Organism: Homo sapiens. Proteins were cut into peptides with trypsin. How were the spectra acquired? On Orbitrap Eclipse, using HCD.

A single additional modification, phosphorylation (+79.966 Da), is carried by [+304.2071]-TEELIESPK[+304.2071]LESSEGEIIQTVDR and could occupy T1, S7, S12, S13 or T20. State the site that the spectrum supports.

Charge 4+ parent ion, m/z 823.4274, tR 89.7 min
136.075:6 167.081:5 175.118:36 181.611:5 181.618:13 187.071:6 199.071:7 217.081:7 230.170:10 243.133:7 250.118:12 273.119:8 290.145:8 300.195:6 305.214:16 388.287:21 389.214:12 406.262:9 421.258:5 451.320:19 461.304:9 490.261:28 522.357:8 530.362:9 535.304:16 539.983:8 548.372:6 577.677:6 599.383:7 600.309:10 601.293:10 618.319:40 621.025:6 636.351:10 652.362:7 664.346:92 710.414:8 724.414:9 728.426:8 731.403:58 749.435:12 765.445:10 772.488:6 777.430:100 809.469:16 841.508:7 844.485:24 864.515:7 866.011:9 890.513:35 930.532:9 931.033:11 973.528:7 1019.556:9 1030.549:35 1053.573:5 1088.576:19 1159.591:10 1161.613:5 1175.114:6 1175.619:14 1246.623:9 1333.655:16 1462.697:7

The modification is located at S7, i.e. [+304.2071]-TEELIES[+79.9663]PK[+304.2071]LESSEGEIIQTVDR. Looking at y12 at 1333.655 and y13 at 1462.697, the match is with S7, not with S12. Supporting ion data: b3 at 664.346, b4 at 777.430 and b5 at 890.513. Fit: S7, not T1. Evidence: y11 at 1246.623, y12 at 1333.655 and y13 at 1462.697. Fits S7. Does not fit S13.

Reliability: firm, 99%
Ion assignments:
| m/z | ion |
|---|---|
| 777.430 | b4 |
| 664.346 | b3 |
| 731.403 | y6 |
| 618.319 | y5 |
| 175.118 | y1 |
| 890.513 | b5 |
| 1030.549 | y9 |
| 490.261 | y4 |
| 844.485 | y7 |
| 1088.576 | b7-H3PO4 |
| 305.214 | whole tag |
| 535.304 | b2 |
| 809.469 | b9-H3PO4 2+ |
| 1333.655 | y12 |
| 1175.619 | b16-H3PO4 2+ isotope |
| 749.435 | a4 |
| 389.214 | y3 |
| 931.033 | b11-H3PO4 2+ isotope |
| 601.293 | y5-NH3 |
| 600.309 | y5-H2O |
| 1159.591 | y10 |
| 636.351 | a3 |
| 1246.623 | y11 |
| 530.362 | internal PK[+304.2071] |
| 1019.556 | b6 |
| 866.011 | b10-H3PO4 2+ |
| 930.532 | b11-H3PO4 2+ |
| 406.262 | b1 |
| 290.145 | y2 |
| 273.119 | y2-NH3 |
| 1462.697 | y13 |
| 973.528 | y8 |
| 199.071 | internal ES-H2O |
| 243.133 | internal EL |
| 217.081 | internal ES |
| 772.488 | internal PK[+304.2071]LE |
| 1175.114 | b16-H3PO4 2+ |
| 187.071 | internal EG |